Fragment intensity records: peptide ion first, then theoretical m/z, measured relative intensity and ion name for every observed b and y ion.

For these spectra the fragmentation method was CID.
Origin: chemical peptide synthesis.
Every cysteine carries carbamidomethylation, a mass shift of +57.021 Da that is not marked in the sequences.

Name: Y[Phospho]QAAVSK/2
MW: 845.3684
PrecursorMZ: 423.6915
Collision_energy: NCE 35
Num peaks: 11
147.11 6 y1
234.14 41 y2
333.21 23 y3
372.10 68 b2
404.25 33 y4
443.13 15 b3
475.29 100 y5
514.17 15 b4
603.35 3 y6
613.24 35 b5
700.27 10 b6

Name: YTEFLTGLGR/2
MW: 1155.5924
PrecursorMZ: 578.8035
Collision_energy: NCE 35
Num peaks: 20
175.12 4 y1
232.14 15 y2
265.12 24 b2
308.69 1 y6++
345.22 14 y3
382.23 2 y7++
394.16 13 b3
402.25 51 y4
446.75 15 y8++
503.29 100 y5
541.23 22 b4
616.38 60 y6
654.31 28 b5
755.36 16 b6
763.45 36 y7
812.38 6 b7
892.49 59 y8
925.47 11 b8
982.49 4 b9
993.54 21 y9

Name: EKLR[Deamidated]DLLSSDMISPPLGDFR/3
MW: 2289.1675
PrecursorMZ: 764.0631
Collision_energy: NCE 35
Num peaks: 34
322.19 16 y2
352.69 2 y6++
401.22 38 y7++
444.73 18 y8++
494.24 5 y4
501.27 4 y9++
528.31 2 b4
566.79 2 y10++
579.80 4 b10++
607.32 7 y5
624.31 3 y11++
643.34 1 b5
645.32 15 b11++
667.82 2 y12++
701.87 31 b12++
704.37 20 y6
711.34 4 y13++
745.38 54 b13++
756.43 2 b6
793.91 2 b14++
801.43 100 y7
869.51 5 b7
881.94 1 y16++
888.46 99 y8
898.98 3 b16++
956.54 3 b8
985.00 11 b18++
1001.54 14 y9
1058.54 2 b19++
1132.58 4 y10
1158.60 3 b10
1289.64 7 b11
1402.72 10 b12
1489.76 11 b13

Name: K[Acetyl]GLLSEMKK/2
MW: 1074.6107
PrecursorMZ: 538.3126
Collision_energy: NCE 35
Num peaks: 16
228.13 26 b2
275.21 9 y2
341.22 100 b3
368.21 1 y6++
406.25 26 y3
424.75 4 y7++
453.26 23 y8++
454.30 18 b4
465.26 8 b8++
622.32 87 y5
670.38 15 b6
735.41 75 y6
801.42 18 b7
848.49 32 y7
905.51 28 y8
929.51 32 b8

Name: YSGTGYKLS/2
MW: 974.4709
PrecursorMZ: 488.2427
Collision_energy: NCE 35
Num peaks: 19
219.13 7 y2
251.10 40 b2
284.16 1 y5++
308.12 3 b3
347.23 11 y3
363.20 3 y7++
379.18 1 b7++
406.71 3 y8++
409.17 15 b4
435.72 25 b8++
466.19 9 b5
510.29 11 y4
567.31 43 y5
629.26 5 b6
668.36 12 y6
725.38 100 y7
757.35 15 b7
812.41 20 y8
870.44 29 b8

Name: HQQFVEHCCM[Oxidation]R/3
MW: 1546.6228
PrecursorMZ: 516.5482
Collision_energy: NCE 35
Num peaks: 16
266.12 14 b2
390.14 50 y5++
394.18 14 b3
453.71 50 b7++
454.66 7 y6++
482.18 29 y3
533.73 14 b8++
541.25 21 b4
577.73 43 y8++
640.32 21 b5
642.22 79 y4
687.26 14 b10++
705.79 100 y10++
769.36 50 b6
779.27 21 y5
908.32 7 y6

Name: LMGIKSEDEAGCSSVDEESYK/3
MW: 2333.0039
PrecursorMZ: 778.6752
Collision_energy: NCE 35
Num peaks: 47
245.13 4 b2
302.15 2 b3
310.18 3 y2
315.69 2 b6++
385.66 3 y6++
397.21 10 y3
415.24 7 b4
478.71 2 y8++
502.24 6 b9++
522.23 4 y9++
526.25 11 y4
537.76 6 b10++
543.33 4 b5
566.27 10 b11++
602.25 18 y10++
630.36 13 b6
646.29 19 b12++
655.29 15 y5
666.27 12 y12++
689.80 22 b13++
730.80 8 y13++
733.32 19 b14++
759.41 9 b7
770.32 100 y6
788.31 1 y14++
840.37 12 b16++
852.83 2 y15++
869.39 35 y7
874.43 5 b8
896.35 4 y16++
904.89 7 b17++
956.42 41 y8
960.39 11 y17++
969.41 13 b18++
1003.48 13 b9
1012.92 6 b19++
1016.94 2 y18++
1043.45 45 y9
1045.45 46 y19++
1074.51 19 b10
1094.46 10 b20++
1110.97 3 y20++
1131.54 13 b11
1203.48 7 y10
1260.50 8 y11
1291.57 2 b12
1331.54 1 y12

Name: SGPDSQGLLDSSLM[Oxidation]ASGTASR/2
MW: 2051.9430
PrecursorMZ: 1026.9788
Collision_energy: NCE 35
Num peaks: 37
333.19 2 y3
357.14 6 b4
444.17 7 b5
491.26 18 y5
572.23 10 b6
578.29 28 y6
629.25 7 b7
649.33 38 y7
712.86 4 y14++
741.37 2 y15++
742.34 20 b8
796.36 40 y8
805.40 2 y16++
848.91 16 y17++
855.42 22 b9
906.43 2 y18++
909.45 26 y9
954.95 55 y19++
970.45 65 b10
983.46 10 y20++
996.48 50 y10
1057.48 7 b11
1083.51 78 y11
1144.51 9 b12
1198.54 100 y12
1257.60 5 b13
1311.62 72 y13
1404.63 9 b14
1424.70 19 y14
1475.67 16 b15
1481.73 52 y15
1562.70 8 b16
1609.79 10 y16
1696.82 4 y17
1720.77 6 b18
1791.81 11 b19
1878.84 7 b20

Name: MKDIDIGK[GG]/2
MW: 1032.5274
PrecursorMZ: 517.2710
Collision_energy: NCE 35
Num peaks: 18
244.63 7 b4++
260.14 26 b2
261.16 37 y1
273.65 4 y4++
318.18 78 y2
330.19 2 y5++
375.17 10 b3
387.70 10 y6++
431.26 44 y3
451.75 21 y7++
488.25 100 b4
546.29 37 y4
603.28 40 b5
659.37 16 y5
716.36 75 b6
773.39 20 b7
774.40 82 y6
902.49 8 y7

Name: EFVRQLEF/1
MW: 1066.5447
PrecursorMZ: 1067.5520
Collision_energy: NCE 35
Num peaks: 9
376.19 2 b3
532.29 31 b4
536.27 4 y4
660.35 4 b5
692.37 7 y5
773.43 10 b6
791.44 10 y6
902.47 100 b7
938.51 51 y7

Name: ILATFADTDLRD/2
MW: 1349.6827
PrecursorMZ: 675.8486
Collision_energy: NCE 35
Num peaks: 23
227.18 17 b2
290.15 12 y2
298.21 11 b3
399.26 14 b4
403.23 27 y3
476.72 4 y8++
518.26 23 y4
527.25 5 y9++
546.33 27 b5
562.76 22 y10++
609.33 100 b11++
617.37 21 b6
619.30 40 y5
732.39 13 b7
734.33 49 y6
805.37 87 y7
833.44 6 b8
948.47 21 b9
952.44 51 y8
1053.48 41 y9
1061.55 9 b10
1124.52 66 y10
1237.61 3 y11

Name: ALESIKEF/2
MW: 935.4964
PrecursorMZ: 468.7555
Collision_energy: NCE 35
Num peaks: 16
166.09 14 y1
185.13 42 b2
295.13 6 y2
312.17 2 y5++
314.17 13 b3
376.69 12 y6++
386.22 6 b7++
401.20 7 b4
423.22 26 y3
433.24 6 y7++
514.29 10 b5
536.31 13 y4
623.34 49 y5
642.38 5 b6
752.38 100 y6
771.42 29 b7

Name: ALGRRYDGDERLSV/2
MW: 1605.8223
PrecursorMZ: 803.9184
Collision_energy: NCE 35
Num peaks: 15
398.25 3 b4
474.30 11 y4
554.35 5 b5
603.35 100 y5
645.32 5 b11++
683.35 5 y11++
701.86 5 b12++
718.37 8 y6
745.38 24 b13++
768.40 19 y13++
775.39 46 y7
832.44 43 b7
889.46 5 b8
890.42 8 y8
1004.49 51 b9